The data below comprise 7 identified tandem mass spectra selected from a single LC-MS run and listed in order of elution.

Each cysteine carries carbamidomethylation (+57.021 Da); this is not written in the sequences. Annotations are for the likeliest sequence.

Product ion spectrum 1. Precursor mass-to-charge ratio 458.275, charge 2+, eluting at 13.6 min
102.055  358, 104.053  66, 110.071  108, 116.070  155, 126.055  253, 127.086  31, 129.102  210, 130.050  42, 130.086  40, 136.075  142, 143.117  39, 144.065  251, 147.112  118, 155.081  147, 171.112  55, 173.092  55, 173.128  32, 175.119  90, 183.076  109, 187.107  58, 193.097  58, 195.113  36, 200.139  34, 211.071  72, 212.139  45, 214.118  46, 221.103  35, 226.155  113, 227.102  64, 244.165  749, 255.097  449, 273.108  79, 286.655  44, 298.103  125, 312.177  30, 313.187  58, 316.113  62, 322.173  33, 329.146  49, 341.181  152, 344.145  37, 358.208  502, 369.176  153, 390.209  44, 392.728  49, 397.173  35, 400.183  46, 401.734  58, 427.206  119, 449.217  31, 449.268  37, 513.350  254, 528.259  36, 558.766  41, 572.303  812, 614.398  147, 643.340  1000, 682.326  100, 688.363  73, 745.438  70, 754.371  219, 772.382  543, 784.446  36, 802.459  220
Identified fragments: immonium M 104.05, y1-H2O 129.10, y1-NH3 130.09, a2 143.12, y1 147.11, b2 171.11, y7-H2O²⁺ 392.73, y7²⁺ 401.73, precursor-H2O²⁺ 449.27, y4 513.35, y5 614.40, y6 745.44, y7-H2O 784.45, y7 802.46
Candidate sequences: {"LGMTPIRK": 0.90}
Species: Homo sapiens
Measured neutral mass: 914.535 Da

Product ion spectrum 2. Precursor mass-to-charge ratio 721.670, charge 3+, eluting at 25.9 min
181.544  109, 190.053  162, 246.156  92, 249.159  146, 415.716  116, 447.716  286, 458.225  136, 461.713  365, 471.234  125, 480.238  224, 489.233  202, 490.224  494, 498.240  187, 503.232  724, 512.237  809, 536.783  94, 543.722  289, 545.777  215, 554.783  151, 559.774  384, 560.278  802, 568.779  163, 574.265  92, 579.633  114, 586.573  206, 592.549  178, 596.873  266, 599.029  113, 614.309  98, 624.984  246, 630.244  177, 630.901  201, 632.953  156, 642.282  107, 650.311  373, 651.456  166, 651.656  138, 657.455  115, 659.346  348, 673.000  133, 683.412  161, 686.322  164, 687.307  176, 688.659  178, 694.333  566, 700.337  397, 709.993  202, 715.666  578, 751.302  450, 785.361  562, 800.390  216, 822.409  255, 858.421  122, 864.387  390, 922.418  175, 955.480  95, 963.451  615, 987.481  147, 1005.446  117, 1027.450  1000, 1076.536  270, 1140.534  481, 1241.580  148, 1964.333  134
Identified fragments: b1 190.05, b7²⁺ 461.71, b8-H2O²⁺ 503.23, b8²⁺ 512.24, b9-H2O²⁺ 559.77, b9²⁺ 568.78, b4 574.27, b10²⁺ 650.31, y6-CH4SO 687.31, precursor-CH4SO³⁺ 700.34, precursor-H2O³⁺ 715.67, y6 751.30, b6 785.36, y7-CH4SO 800.39, b7-CH4SO 858.42, y7 864.39, b7 922.42, y16-CH4SO²⁺ 955.48, y8-CH4SO 963.45, y16²⁺ 987.48, y8 1027.45, y9-CH4SO 1076.54, y9 1140.53, y10 1241.58
Candidate sequences: {"[Acetyl]-M[Oxidation]DIRPNHTIYINNM[Oxidation]NDK": 0.99}
Species: Homo sapiens
Measured neutral mass: 2161.988 Da

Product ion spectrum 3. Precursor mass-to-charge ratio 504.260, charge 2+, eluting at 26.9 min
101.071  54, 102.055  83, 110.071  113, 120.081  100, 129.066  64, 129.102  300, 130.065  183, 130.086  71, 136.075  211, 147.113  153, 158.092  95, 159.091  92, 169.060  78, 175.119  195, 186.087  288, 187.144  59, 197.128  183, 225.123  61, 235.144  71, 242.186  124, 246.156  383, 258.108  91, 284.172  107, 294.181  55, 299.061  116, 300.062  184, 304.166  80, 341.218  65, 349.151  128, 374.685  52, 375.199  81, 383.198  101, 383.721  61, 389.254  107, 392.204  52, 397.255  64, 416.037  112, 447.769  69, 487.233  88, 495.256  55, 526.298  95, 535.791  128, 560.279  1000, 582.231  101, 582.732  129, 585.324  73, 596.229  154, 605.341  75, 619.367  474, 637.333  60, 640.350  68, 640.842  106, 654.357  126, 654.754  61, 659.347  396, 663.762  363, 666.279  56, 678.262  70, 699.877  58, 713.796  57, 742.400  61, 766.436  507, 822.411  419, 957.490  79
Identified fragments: immonium Q 101.07, immonium E 102.06, immonium H 110.07, y1-H2O 129.10, y1-NH3 130.09, y1 147.11, a2 197.13, b2 225.12, y2 284.17, y6-H2O²⁺ 383.20, y6²⁺ 392.20, y3 397.26, precursor-H2O²⁺ 495.26, y4 526.30, y5-NH3 637.33, y5 654.36
Candidate sequences: {"[Gln->pyro-Glu]-QLEQELHK": 0.90}
Species: Homo sapiens
Measured neutral mass: 1006.505 Da

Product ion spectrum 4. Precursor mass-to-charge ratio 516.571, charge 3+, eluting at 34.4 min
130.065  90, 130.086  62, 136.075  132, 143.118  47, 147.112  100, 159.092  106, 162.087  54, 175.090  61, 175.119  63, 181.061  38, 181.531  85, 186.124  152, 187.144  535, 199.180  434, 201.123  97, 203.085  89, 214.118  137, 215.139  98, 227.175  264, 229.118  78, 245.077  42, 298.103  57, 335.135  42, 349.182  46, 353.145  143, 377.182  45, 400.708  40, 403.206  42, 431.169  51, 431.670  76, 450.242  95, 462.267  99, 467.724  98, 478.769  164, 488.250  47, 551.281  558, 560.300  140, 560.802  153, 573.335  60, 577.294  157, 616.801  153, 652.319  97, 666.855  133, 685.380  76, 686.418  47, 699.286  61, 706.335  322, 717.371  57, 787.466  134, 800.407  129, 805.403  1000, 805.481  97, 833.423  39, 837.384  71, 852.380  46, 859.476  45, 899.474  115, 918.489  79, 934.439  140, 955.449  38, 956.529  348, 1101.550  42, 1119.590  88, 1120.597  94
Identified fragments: y1-NH3 130.09, y1 147.11, b2 245.08, b3-H2O 298.10, y6²⁺ 400.71, y7²⁺ 450.24, y9²⁺ 551.28, y10²⁺ 616.80, y11²⁺ 652.32, y5 685.38, y6 800.41, y7 899.47, y9 1101.55
Candidate sequences: {"EDAMAMVDHCLKK": 0.99}
Species: Homo sapiens
Measured neutral mass: 1546.691 Da

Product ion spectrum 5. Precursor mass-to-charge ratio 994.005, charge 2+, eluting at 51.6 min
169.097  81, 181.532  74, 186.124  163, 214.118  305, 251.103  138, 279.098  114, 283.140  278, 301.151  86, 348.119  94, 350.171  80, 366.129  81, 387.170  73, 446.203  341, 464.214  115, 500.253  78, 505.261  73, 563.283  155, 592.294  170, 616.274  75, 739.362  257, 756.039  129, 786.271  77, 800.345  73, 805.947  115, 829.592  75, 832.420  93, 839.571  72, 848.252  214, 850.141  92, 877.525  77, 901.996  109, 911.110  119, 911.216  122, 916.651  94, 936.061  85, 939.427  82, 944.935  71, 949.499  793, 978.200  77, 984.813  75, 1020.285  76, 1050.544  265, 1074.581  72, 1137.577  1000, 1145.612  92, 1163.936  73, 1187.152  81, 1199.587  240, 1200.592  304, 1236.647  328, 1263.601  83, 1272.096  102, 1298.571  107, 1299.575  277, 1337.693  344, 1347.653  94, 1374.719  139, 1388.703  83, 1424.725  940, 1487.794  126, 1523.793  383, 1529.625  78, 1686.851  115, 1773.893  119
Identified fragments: a2 186.12, b2 214.12, int(SY) 251.10, b3-H2O 283.14, b3 301.15, int(VSY) 350.17, b4-H2O 446.20, b4 464.21, y4 505.26, b5 563.28, y5 592.29, y6 739.36, b8-H2O 832.42, y8 949.50, y9 1050.54, y10 1137.58, y11 1236.65, y12 1337.69, y13 1424.73, y14 1523.79, y15 1686.85, y16 1773.89
Candidate sequences: {"NVSYVSTVSTPIFSTQEK": 0.99}
Species: Homo sapiens
Measured neutral mass: 1985.995 Da

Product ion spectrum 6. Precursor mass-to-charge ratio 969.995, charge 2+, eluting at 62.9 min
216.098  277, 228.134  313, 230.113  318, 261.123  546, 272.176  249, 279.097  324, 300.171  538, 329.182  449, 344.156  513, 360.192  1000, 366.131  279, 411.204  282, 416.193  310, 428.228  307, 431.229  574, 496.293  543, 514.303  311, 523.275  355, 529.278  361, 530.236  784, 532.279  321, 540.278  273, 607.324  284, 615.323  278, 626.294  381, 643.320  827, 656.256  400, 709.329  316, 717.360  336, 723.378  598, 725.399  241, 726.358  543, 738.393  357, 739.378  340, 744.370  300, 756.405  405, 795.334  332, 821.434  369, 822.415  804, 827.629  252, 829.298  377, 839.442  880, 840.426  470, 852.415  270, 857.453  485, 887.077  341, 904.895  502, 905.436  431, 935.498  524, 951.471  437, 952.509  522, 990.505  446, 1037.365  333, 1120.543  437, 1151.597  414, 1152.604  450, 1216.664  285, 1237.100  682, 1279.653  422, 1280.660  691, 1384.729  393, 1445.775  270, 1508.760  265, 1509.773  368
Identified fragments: b2 261.12, b3 360.19, b4 431.23, b5 532.28, b7 717.36, y7 852.42, y8 951.47, y10 1151.60, y10 isotope 1152.60, y12 1279.65, y14 1508.76, y14 isotope 1509.77
Candidate sequences: {"[Acetyl]-AFVATQGATVVDQTTLM[Oxidation]K": 0.99}
Species: Homo sapiens
Measured neutral mass: 1937.975 Da

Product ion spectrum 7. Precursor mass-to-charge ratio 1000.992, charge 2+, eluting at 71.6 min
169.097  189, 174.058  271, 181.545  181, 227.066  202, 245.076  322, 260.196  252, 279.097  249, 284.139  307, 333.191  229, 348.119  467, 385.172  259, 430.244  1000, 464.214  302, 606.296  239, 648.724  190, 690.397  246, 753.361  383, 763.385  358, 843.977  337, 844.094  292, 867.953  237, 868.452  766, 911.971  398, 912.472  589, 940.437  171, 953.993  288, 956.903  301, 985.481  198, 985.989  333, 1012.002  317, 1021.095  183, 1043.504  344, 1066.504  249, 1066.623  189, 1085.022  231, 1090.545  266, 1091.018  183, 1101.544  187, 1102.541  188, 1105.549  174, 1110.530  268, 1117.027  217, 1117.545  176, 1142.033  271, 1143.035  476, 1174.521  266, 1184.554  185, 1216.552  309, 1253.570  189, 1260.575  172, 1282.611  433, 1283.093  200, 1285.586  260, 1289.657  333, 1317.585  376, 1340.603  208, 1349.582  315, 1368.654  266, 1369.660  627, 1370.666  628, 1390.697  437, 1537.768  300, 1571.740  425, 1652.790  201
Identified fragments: y2 333.19, y3 430.24, b4 464.21, y5 690.40, b8 940.44, y10 1289.66, y11 1390.70, y12 1537.77, b13 1571.74, y13 1652.79
Candidate sequences: {"YGKDFTDIQQDFLPWK": 0.99}
Species: Homo sapiens
Measured neutral mass: 1999.969 Da

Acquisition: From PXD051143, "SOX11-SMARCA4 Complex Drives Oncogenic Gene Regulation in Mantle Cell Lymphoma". Organism: Homo sapiens. Sample conditions: strain: JVM2; material: nuclear protein extract; genotype: BioID2-SOX11 fusion; treatment: doxycycline 0.1 ug/mL and biotin 50 uM; time: 24 h; extract: streptavidin pull-down of biotinylated proteins. Enzymatic digestion was performed using trypsin. Spectra were recorded on Orbitrap Fusion Lumos using HCD fragmentation.